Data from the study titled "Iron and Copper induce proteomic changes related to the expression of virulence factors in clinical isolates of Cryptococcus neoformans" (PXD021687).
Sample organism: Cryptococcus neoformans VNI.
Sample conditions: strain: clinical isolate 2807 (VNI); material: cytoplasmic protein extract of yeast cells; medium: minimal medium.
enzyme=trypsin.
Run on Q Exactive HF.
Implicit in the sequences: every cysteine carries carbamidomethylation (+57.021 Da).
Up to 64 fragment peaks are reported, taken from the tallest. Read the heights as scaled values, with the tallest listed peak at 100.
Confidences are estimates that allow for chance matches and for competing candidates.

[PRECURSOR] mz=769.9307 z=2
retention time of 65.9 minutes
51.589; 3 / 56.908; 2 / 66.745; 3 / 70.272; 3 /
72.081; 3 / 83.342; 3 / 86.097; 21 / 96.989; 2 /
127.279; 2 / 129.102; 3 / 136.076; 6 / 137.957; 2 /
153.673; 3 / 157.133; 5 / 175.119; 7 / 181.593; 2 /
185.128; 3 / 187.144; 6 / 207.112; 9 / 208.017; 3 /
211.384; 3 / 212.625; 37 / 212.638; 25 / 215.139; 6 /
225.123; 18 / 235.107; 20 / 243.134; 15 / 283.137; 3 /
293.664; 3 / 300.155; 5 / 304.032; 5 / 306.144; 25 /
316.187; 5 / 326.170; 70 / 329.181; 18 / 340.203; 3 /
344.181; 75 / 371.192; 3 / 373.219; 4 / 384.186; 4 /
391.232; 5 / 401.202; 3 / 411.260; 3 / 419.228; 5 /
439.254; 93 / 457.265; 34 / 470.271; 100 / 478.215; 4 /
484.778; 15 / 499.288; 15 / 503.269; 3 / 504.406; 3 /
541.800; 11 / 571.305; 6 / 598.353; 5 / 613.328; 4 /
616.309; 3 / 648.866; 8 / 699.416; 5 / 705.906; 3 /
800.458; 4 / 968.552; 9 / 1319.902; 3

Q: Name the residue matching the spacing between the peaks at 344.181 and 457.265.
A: The gap comes to 113.084. The residue that fits is leucine or isoleucine (L/I), residue mass 113.084.

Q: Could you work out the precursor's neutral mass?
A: Neutral mass: 1537.847 Da; formula: (m/z − 1.00728) × 2.

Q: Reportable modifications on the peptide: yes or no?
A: Yes. On the peptide: acetylation on the N-terminus.

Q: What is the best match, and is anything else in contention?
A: (+42.01)-SITINPATTKPPTR
Est. probability: 99%
Lower-ranked matches: n/a

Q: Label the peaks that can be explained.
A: {"470.271": "y(4)", "439.254": "b(4)-H2O", "344.181": "b(3)", "326.170": "b(3)-H2O", "457.265": "b(4)", "86.097": "immonium L/I", "225.123": "b(2)-H2O", "329.181": "internal TIN", "484.778": "y(9)++", "499.288": "internal PATTK", "243.134": "b(2)", "541.800": "y(10)++", "968.552": "y(9)", "648.866": "y(12)++", "175.119": "y(1)", "215.139": "a(2)", "571.305": "b(5)", "316.187": "a(3)", "699.416": "y(6)", "373.219": "y(3)", "800.458": "y(7)", "384.186": "internal NPAT", "371.192": "internal PATT", "283.137": "internal NPA"}

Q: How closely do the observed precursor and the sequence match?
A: Referenced to the computed m/z of 769.9305, the error is +0.3 ppm.